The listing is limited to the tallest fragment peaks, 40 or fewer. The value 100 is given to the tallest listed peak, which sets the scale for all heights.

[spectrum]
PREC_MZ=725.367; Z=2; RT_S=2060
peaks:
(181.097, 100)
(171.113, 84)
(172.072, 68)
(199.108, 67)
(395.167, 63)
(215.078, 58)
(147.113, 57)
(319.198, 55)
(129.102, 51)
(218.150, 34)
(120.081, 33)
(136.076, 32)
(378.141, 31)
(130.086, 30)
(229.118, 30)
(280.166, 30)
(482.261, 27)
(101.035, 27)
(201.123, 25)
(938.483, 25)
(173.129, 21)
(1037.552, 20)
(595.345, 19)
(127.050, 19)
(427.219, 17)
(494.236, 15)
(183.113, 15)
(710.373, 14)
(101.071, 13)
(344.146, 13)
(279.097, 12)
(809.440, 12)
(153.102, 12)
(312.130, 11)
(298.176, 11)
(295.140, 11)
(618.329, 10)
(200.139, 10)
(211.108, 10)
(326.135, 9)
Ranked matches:
  (carb)-GNPTVEVDLYTAK (confidence 90%)
Modified residues: carbamylation on the N-terminus
Molecular formula: C63H100N16O23
Monoisotopic mass: 1448.7147 Da
Matched intensity: 80%
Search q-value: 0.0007
Measured neutral mass: 1448.719 Da
Order not shown by the fragments: none
Matched peaks: {"147.113": "y1 +K", "218.150": "y2 +A", "319.198": "y3 +T", "482.261": "y4 +Y", "595.345": "y5 +L", "710.373": "y6 +D", "809.440": "y7 +V", "938.483": "y8 +E", "1037.552": "y9 +V", "618.329": "y11^2+ +PT", "101.035": "b1 +(carb)-G", "215.078": "b2 +N", "312.130": "b3 +P", "129.102": "y1-H2O", "130.086": "y1-NH3", "200.139": "y2-H2O", "201.123": "y2-NH3", "395.167": "b4-H2O", "494.236": "b5-H2O", "171.113": "int. PT-CO", "181.097": "int. PT-H2O", "199.108": "int. PT", "211.108": "int. VE-H2O", "229.118": "int. VE", "280.166": "int. PTV-H2O", "298.176": "int. PTV", "326.135": "int. EVD-H2O", "344.146": "int. EVD", "427.219": "int. PTVE", "136.076": "Imm-Y"}

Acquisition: Proteolysis was carried out with trypsin. Mass spectrometer Q Exactive, fragmentation HCD.